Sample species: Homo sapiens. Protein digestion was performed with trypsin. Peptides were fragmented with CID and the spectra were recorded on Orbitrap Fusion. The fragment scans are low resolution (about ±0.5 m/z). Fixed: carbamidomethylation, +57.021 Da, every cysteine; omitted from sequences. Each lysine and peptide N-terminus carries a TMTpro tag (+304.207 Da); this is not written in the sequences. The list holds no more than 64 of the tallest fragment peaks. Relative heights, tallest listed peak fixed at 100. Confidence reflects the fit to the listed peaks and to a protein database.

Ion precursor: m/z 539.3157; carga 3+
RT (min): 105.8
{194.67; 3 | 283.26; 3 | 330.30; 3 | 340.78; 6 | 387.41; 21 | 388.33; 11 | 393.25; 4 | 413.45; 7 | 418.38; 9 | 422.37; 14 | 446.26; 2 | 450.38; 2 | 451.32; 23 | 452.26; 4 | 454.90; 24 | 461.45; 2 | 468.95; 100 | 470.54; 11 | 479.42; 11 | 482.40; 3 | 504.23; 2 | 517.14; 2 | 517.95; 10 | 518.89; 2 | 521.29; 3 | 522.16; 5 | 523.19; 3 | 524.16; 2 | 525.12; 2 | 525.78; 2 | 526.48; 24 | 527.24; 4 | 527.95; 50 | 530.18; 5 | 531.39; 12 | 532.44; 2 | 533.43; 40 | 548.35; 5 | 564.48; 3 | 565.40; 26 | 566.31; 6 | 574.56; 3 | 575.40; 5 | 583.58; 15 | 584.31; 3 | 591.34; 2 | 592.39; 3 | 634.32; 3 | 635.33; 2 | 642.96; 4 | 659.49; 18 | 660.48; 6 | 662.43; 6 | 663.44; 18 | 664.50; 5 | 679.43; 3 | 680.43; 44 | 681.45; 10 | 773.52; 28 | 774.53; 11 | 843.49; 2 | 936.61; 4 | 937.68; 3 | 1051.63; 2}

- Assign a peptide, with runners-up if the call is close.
  ILQNYDNK (prob. 0.99)

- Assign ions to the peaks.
  y1 451.32; y2 565.40; y2^2 283.26; y3 680.43; y3^2 340.78; y4 843.49; y4^2 422.37; y5^2 479.42; b1 418.38; b2 531.39; b3 659.49; b4 773.52; b4^2 387.41; b5 936.61; b5^2 468.95; b6 1051.63; b6^2 526.48; b7^2 583.58; y2-NH3 548.35; y3-H2O 662.43; y3-NH3 663.44; precursor-H2O^3 533.43; y1 iso1 452.26; b2 iso1 532.44; y2 iso1 566.31; b3 iso1 660.48; y3-NH3 iso1 664.50; y3 iso1 681.45; b4 iso1 774.53; b5 iso1 937.68